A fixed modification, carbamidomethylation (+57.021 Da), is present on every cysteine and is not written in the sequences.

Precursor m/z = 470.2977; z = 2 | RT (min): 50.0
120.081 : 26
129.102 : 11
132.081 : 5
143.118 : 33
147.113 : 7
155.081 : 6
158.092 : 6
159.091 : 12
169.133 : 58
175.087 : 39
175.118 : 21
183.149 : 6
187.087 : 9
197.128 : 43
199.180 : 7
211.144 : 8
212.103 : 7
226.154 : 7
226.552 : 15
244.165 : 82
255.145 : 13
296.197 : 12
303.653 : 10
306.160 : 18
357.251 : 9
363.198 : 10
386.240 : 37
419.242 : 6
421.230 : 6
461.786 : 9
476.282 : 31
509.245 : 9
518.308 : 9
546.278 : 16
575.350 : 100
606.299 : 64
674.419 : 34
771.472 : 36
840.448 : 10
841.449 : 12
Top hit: RLVWLPR 0.60
Observed mass: 938.581 Da
Fragment annotation:
158.092 y1-NH3+
159.091 imm. W
175.118 y1+
255.145 y2-NH3+
461.786 prec-NH3++
Looks chimeric with: GIPVVITSR/2 at m/z 471.29, with y3+ 363.198, y4+ 476.282, y5+ 575.350, y6+ 674.419, y7+ 771.472

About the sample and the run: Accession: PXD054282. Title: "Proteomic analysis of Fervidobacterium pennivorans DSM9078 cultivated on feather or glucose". Sample: Fervidobacterium pennivorans DSM 9078. Enzyme used for proteolysis: trypsin. Recorded on Orbitrap Exploris 480.